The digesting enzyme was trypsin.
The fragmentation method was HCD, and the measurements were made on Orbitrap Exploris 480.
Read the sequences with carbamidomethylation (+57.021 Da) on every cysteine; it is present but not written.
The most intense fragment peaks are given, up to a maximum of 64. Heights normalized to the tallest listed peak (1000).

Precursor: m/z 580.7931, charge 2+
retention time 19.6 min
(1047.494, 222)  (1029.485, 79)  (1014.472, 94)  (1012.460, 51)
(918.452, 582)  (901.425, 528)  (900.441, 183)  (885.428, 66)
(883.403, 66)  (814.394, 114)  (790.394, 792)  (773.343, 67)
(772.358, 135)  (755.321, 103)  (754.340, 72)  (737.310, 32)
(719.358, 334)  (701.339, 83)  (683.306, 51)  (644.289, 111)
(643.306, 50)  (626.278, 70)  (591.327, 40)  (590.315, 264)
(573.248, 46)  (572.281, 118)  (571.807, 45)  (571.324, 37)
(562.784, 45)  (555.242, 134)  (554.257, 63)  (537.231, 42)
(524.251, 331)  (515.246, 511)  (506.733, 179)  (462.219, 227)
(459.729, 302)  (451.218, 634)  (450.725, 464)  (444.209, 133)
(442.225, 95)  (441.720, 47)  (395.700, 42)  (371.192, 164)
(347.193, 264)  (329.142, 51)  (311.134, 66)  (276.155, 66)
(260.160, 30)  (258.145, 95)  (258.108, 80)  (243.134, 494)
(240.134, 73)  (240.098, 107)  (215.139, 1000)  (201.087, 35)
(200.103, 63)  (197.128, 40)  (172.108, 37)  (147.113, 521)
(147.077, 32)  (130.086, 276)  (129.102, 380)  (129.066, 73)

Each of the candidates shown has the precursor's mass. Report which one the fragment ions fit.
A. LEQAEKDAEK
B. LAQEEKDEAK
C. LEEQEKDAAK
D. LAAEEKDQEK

A. A count of matched b and y ions gives 18 for A, 10 for B, 7 for C and 6 for D.

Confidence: 0.99
Peak labels: 129.10 is y1-H2O, 130.09 is y1-NH3, 147.11 is y1, 172.11 is internal QA-CO, 200.10 is internal QA, 201.09 is internal AE, 215.14 is a2, 240.10 is internal EQ-H2O, 243.13 is b2, 258.11 is internal EQ, 258.15 is y2-H2O, 276.16 is y2, 347.19 is y3, 371.19 is b3, 395.70 is y7²⁺, 442.23 is b4, 444.21 is y4-H2O, 450.73 is y8-H2O²⁺, 451.22 is y8-NH3²⁺, 459.73 is y8²⁺, 462.22 is y4, 515.25 is y9-H2O²⁺, 524.25 is y9²⁺, 572.28 is precursor-NH3²⁺, 590.32 is y5, 719.36 is y6, 790.39 is y7, 814.39 is b7, 885.43 is b8, 900.44 is y8-H2O, 901.43 is y8-NH3, 918.45 is y8, 1014.47 is b9, 1029.49 is y9-H2O, 1047.49 is y9